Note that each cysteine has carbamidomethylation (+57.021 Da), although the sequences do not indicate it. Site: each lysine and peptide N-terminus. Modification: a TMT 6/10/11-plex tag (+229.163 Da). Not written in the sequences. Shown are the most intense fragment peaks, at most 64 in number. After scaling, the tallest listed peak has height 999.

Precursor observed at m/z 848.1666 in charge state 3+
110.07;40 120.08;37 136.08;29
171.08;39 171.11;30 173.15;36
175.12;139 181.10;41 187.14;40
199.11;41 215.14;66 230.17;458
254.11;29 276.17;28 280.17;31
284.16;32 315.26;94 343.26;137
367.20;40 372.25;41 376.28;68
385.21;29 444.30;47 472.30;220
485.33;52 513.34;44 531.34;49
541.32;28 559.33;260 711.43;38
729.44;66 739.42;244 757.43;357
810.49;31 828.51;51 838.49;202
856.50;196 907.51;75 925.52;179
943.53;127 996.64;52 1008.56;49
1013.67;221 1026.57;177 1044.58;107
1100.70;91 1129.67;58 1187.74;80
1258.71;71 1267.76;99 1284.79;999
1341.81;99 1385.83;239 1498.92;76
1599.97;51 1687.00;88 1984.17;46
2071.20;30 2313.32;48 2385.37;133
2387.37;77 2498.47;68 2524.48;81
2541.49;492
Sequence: LESPTVSTLTPSSPGKLLTR 99%
PTMs: only the fixed ones | Theoretical neutral mass: 2541.4783 Da | Precursor error: -0.1 ppm | Matched intensity: 76% | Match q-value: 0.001 | Taxon: Homo sapiens
Matched peaks: y10+ (1284.79) | tag ion (230.17) | b5+ (757.43) | b3+ (559.33) | b5-H2O+ (739.42) | y11+ (1385.83) | y7+ (1013.67) | b2+ (472.30) | b6-H2O+ (838.49) | b6+ (856.50) | b7-H2O+ (925.52) | b8-H2O+ (1026.57) | y1+ (175.12) | b1+ (343.26) | b7+ (943.53) | b8+ (1044.58) | y10-NH3+ (1267.76) | a1+ (315.26) | y8+ (1100.70) | y14+ (1687.00) | y9+ (1187.74) | y12+ (1498.92) | b10+ (1258.71) | int(TL) (215.14) | a5+ (729.44) | y7-NH3+ (996.64) | a6+ (828.51) | y13+ (1599.97) | a3+ (531.34) | a2+ (444.30) | y17+ (1984.17) | int(PT-H2O) (181.10) | int(PT) (199.11) | int(TL-CO) (187.14) | int(PT-CO) (171.11) | y18+ (2071.20) | int(SPTV) (385.21) | b3-H2O+ (541.32) | y2+ (276.17)

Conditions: Sample species: Homo sapiens. Conditions of this sample: strain: iPSC line with NKX2-1 GFP and SFTPC tdTomato reporters; material: iPSC-derived alveolar epithelial type 2 cells; genotype: doxycycline-inducible KRAS G12D in AAVS1; extract: whole proteome; tmt mix: doxycycline vs vehicle. Protein cleavage by trypsin. Spectrometer: Q Exactive HF-X. Where isotope peaks gave a fragment's charge, it was converted to its singly charged m/z.